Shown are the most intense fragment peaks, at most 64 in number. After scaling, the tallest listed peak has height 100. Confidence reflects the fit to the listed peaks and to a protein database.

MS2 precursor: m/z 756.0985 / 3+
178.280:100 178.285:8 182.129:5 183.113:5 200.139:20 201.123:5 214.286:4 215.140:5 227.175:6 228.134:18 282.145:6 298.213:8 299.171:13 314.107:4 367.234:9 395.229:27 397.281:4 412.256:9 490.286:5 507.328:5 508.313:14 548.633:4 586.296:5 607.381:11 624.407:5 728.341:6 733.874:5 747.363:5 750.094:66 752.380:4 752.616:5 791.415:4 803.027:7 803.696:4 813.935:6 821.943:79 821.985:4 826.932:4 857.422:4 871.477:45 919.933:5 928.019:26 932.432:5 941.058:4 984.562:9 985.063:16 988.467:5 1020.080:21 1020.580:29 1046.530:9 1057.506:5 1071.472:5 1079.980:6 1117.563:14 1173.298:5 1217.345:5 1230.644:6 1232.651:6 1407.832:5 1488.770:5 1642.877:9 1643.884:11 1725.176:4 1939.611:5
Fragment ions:
821.943: y(14) 2+
750.094: parent-H2O 3+
871.477: y(15) 2+
1020.580: y(18) 2+ isotope
395.229: b(4)-NH3
928.019: y(16) 2+
1020.080: y(18) 2+
200.139: a(2)
228.134: b(2)
985.063: y(17) 2+ isotope
508.313: b(5)-NH3
1117.563: y(9)
299.171: b(3)
607.381: b(6)-NH3
1643.884: y(14) isotope
984.562: y(17) 2+
1642.877: y(14)
1046.530: y(8)
412.256: b(4)
298.213: int(ALL)
1230.644: y(10)
227.175: int(LL)
282.145: b(3)-NH3
507.328: b(5)-H2O
490.286: y(4)
624.407: b(6)
215.140: int(TI)
397.281: int(VALL)
Top candidate: QVALLVPTTILAQQHYETIK
Estimated confidence: 0.90
Modified residues: none
Chemical formula: C104H172N26O30
Error: +0.2 ppm
Matched intensity: 64%
Cleavages seen: 9 of 19
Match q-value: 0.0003
Protein match: Transcription-repair-coupling factor (mfd, P37474)
Location: 674-693
Neutral mass: 2265.274 Da

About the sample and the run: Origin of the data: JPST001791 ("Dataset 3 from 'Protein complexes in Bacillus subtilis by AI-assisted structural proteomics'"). Sample from Bacillus subtilis subsp. subtilis str. 168. Recorded for this sample: strain: 168; material: cells, soluble proteome; treatment: in-cell crosslinking with DSSO; extract: crosslinked peptides enriched by cation exchange and size exclusion chromatography. The digesting enzyme was trypsin. The instrument in this experiment was Orbitrap Fusion Lumos.